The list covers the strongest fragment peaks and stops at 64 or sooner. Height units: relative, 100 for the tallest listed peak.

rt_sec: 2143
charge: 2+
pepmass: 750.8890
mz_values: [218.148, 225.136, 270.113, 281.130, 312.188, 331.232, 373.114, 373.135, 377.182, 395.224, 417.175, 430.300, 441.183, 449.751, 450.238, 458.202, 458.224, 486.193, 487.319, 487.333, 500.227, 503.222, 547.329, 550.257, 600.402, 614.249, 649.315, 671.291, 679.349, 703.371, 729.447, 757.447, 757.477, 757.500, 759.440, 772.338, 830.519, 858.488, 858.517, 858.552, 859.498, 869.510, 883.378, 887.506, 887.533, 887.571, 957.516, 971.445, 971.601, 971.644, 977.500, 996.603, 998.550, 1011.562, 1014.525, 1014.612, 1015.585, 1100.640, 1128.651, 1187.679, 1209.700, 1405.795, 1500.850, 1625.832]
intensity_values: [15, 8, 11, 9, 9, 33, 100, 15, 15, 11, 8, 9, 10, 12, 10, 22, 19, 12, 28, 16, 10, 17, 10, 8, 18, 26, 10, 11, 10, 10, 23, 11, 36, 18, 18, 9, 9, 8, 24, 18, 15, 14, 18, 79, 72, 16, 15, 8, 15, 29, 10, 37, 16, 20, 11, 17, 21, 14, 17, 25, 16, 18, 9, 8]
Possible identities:
1. [Gln->pyro-Glu]-QNM[Oxidation]LQGTEIGVLAK, probability 99%
Elemental formula: C64H109N17O22S
Mass error: -1.3 ppm
Bonds covered: 10 of 13
Protein: GTP:AMP phosphotransferase AK3, mitochondrial (Ak3, Q9WTP7)
Taxon: Mus musculus
Observed mass: 1499.763 Da
Peak assignments: 373.114 -> b3 | 887.506 -> y9 | 331.232 -> y3 | 487.319 -> y5 | 614.249 -> b5 | 729.447 -> y7 | 458.202 -> a4 | 1015.585 -> y10 | 600.402 -> y6 | 503.222 -> internal NM[Oxidation]LQ | 1128.651 -> y11 | 998.550 -> y10-NH3 | 218.148 -> y2 | 869.510 -> y9-H2O | 486.193 -> b4 | 671.291 -> b6 | 430.300 -> y4 | 772.338 -> b7 | 550.257 -> b5-CH4SO

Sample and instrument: Sample species: Mus musculus. The sample was digested using trypsin. Instrument: TripleTOF 5600.